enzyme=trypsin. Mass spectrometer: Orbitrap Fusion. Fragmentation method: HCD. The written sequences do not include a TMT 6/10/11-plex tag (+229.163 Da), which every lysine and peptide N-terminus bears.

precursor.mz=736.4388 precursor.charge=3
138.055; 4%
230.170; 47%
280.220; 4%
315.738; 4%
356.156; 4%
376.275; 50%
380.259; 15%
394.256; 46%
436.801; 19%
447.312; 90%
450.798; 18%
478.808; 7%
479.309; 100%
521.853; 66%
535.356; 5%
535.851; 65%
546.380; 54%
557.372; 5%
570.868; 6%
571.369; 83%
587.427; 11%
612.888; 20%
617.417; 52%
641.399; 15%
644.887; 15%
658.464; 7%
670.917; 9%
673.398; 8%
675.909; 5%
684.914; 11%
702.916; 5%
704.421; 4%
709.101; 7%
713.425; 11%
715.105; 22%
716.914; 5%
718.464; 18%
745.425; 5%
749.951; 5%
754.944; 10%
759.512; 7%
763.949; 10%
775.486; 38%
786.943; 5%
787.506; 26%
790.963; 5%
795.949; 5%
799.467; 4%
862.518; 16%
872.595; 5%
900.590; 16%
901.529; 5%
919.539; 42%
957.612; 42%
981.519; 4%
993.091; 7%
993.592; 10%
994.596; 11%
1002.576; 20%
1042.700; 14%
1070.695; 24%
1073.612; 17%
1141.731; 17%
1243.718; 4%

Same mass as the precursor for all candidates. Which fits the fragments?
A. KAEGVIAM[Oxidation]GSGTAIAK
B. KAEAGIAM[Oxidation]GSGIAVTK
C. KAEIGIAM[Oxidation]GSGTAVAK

The answer is KAEIGIAM[Oxidation]GSGTAVAK, option C. Matched ions (b and y): 6 for A, 5 for B and 25 for C.

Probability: 99%
Ion assignments:
479.309 → b5²⁺
447.312 → y2
571.369 → b7²⁺
535.851 → b6²⁺
546.380 → y3
617.417 → y4
376.275 → y1
230.170 → tag ion
394.256 → b3²⁺
957.612 → b5
919.539 → y8
775.486 → y6
787.506 → b3
1070.695 → b6
715.105 → precursor-CH4SO³⁺
1002.576 → y9-CH4SO
718.464 → y5
450.798 → b4²⁺
1141.731 → b7
1073.612 → y10-CH4SO
862.518 → y7
900.590 → b4
644.887 → b8²⁺
1042.700 → a6
587.427 → b1
673.398 → b9²⁺
658.464 → b2
759.512 → a3
795.949 → b12²⁺
872.595 → a4
901.529 → y8-H2O
716.914 → b10²⁺
786.943 → b12-H2O²⁺
745.425 → b11²⁺
1243.718 → y12-CH4SO